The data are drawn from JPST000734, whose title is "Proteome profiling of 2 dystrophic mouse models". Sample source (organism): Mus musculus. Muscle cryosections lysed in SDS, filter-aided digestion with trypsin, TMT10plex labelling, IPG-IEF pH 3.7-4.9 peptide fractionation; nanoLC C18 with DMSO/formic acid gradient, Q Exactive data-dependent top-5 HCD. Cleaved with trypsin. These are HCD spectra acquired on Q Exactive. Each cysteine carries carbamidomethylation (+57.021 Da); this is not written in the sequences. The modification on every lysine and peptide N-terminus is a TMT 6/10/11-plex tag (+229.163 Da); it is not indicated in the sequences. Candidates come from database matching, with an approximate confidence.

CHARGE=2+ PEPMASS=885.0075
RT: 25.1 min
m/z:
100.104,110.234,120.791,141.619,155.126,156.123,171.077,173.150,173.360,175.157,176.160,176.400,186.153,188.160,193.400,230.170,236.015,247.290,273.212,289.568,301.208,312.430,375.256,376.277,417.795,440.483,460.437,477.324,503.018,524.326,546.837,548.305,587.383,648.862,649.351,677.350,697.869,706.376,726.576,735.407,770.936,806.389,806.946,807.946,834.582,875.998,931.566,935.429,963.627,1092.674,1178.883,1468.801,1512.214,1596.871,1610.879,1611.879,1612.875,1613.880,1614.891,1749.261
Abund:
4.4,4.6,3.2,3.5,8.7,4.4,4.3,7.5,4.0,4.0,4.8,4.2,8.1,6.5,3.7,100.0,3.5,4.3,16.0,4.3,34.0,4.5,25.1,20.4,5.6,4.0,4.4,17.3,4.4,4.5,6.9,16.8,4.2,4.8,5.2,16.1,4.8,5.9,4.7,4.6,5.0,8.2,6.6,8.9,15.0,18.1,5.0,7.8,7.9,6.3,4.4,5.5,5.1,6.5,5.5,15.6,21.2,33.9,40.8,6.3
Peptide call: AGW(kyn)EEEKTK (90%)
Mods: oxidation to kynurenine on W3; Elemental formula: C70[13C]12H132N15[15N]3O24; Matched intensity: 47%; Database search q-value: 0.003; Source protein: Nebulin (Neb, A0A571BF58); Residues: 1781-1789; Species: Mus musculus
Identified fragments: 230.17: tag ion, 273.21: a1, 301.21: b1, 376.28: y1, 477.32: y2, 546.84: y5²⁺, 548.31: b3, 649.35: a4, 677.35: b4, 806.39: b5, 834.58: y3, 876.00: precursor-H2O²⁺, 935.43: b6, 963.63: y4, 1092.67: y5, 1468.80: y8